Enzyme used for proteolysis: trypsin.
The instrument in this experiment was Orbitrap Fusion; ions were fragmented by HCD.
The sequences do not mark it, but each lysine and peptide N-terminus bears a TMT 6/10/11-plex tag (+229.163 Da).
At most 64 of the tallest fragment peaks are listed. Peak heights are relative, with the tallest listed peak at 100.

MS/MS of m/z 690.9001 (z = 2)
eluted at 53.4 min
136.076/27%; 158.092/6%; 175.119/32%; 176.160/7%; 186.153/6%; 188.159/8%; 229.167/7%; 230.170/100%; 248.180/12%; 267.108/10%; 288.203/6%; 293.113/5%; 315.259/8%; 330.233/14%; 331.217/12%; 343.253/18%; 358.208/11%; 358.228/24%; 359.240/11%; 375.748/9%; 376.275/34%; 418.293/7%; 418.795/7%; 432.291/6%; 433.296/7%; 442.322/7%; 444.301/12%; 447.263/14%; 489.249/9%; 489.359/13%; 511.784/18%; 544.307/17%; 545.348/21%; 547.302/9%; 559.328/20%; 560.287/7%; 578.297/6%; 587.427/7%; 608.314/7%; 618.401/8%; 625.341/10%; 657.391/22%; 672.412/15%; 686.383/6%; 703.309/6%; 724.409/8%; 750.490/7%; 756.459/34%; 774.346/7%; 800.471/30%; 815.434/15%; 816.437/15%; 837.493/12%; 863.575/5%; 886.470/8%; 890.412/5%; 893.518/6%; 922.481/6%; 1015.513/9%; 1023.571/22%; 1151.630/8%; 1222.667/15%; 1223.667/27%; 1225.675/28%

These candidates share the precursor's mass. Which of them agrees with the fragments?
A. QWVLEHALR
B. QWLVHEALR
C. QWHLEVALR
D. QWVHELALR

Choose B, QWLVHEALR. Matched b and y ions per candidate: 11 for A, 15 for B, 9 for C and 9 for D.

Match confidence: very high
Annotated peaks: [(175.119, "y1"), (288.203, "y2"), (359.240, "y3"), (625.341, "y5"), (724.409, "y6"), (837.493, "y7"), (1023.571, "y8"), (358.228, "b1"), (544.307, "b2"), (657.391, "b3"), (756.459, "b4"), (893.518, "b5"), (447.263, "b5^2"), (511.784, "b6^2"), (547.302, "b7^2"), (158.092, "y1-17"), (608.314, "y5-17"), (330.233, "a1"), (230.170, "tag ion")]